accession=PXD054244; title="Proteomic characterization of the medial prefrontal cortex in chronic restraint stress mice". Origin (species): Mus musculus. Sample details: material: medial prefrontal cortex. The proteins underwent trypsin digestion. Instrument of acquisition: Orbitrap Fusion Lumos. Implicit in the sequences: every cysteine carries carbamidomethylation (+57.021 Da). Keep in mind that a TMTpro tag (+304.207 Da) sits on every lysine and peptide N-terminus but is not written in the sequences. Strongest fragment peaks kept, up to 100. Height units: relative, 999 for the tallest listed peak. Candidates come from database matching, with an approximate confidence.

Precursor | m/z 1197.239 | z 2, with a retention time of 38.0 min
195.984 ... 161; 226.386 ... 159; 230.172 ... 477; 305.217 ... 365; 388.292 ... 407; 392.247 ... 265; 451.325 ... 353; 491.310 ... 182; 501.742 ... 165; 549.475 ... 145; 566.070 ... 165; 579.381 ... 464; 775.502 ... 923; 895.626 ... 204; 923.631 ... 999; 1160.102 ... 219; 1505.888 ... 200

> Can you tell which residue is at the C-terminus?
Lysine, K.

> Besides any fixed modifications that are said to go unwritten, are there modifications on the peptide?
No, none.

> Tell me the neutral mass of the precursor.
Neutral mass: 2392.463 Da; formula: (m/z − 1.00728) × 2.

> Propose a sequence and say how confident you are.
SVKPGEGLELPVGAK
Estimated probability: 99%

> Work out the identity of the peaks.
y(1) = 451.325, y(3) = 579.381, y(5) = 775.502, b(1) = 392.247, b(3) = 923.631, b(9) = 1505.888, a(3) = 895.626, whole tag = 305.217